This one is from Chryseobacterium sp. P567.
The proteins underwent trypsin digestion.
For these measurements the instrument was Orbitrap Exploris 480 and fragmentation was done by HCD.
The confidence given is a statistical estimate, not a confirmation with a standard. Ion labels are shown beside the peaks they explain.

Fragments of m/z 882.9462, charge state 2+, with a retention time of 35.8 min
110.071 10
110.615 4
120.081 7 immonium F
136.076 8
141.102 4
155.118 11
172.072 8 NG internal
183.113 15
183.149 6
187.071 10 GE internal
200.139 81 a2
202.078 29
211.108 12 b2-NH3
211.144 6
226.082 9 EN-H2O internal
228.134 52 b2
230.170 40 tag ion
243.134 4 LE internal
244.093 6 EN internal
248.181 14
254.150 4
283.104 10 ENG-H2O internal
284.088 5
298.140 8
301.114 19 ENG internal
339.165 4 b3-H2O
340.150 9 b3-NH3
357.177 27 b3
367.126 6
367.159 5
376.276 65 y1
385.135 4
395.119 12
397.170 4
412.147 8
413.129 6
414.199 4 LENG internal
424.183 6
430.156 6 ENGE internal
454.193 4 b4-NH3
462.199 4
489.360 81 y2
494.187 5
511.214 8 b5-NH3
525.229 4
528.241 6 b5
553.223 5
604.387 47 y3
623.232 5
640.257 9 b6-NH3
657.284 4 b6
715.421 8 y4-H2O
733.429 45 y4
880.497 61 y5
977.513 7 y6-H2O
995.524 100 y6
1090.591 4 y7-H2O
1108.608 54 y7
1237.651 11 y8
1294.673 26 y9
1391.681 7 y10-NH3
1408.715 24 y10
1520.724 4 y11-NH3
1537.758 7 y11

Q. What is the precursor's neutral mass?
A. First m/z − 1.00728, then × 2: 1763.878 Da.

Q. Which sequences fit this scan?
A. NLENGEIDFEDLK(+229.16)
Confidence: 99%
Other contenders: nothing close

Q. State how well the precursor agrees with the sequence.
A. m/z (calc) = 882.9463; error = -0.1 ppm.

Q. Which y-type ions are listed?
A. y1, y2, y3, y4, y5, y6, y7, y8, y9, y10 and y11.